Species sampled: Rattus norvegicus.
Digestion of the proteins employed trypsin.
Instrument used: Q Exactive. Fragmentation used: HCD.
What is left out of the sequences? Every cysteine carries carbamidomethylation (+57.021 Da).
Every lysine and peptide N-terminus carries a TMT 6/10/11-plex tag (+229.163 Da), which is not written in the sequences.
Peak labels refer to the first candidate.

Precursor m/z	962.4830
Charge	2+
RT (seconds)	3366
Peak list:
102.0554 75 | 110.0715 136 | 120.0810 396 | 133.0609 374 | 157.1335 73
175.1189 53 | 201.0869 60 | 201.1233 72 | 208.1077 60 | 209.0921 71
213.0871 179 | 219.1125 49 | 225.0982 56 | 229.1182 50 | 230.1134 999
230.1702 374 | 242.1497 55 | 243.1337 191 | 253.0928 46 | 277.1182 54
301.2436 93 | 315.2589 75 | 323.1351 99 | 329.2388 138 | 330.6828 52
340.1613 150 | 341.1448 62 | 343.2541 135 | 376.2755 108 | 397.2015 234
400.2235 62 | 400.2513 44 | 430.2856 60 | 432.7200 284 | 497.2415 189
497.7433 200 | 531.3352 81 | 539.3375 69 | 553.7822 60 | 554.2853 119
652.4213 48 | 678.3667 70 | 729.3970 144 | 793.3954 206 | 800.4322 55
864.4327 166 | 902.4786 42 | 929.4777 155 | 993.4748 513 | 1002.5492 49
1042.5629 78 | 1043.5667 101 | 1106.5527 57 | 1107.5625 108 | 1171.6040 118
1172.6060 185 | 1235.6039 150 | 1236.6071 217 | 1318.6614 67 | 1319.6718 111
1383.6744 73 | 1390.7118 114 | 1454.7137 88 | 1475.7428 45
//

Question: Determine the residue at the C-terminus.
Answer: Asparagine, written N.

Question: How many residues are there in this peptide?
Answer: Residue count: 15.

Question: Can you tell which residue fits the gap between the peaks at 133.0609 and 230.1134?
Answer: gap=97.0525; residue=proline (P); residue mass=97.0528

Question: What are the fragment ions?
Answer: y1 +N at 133.06, y2 +P at 230.11, b1 +V at 329.24, b2 +T at 430.29, b3 +T at 531.34, b4 +M[Oxidation] at 678.37, b5 +D at 793.40, b6 +A at 864.43, b7 +E at 993.47, b8 +L at 1106.55, b9 +E at 1235.60, y2-NH3 at 213.09, y3-H2O at 340.16, y3-NH3 at 341.14, b5-CH4SO at 729.40, b6-CH4SO at 800.43, b7-CH4SO at 929.48, b8-CH4SO at 1042.56, b9-CH4SO at 1171.60, a1 at 301.24, internal AE at 201.09, internal FA at 219.11, internal IQ at 242.15, internal EL at 243.13, internal EF at 277.12, E immonium at 102.06, F immonium at 120.08, whole tag at 230.17, b8-CH4SO iso1 at 1043.57, b9 iso1 at 1236.61

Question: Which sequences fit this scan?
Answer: VTTM[Oxidation]DAELEFAIQPN, probability 99%

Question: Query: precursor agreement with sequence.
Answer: The error is +0.8 ppm relative to the theoretical m/z of 962.4822.

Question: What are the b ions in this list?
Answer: b1, b2, b3, b4, b5, b6, b7, b8 and b9.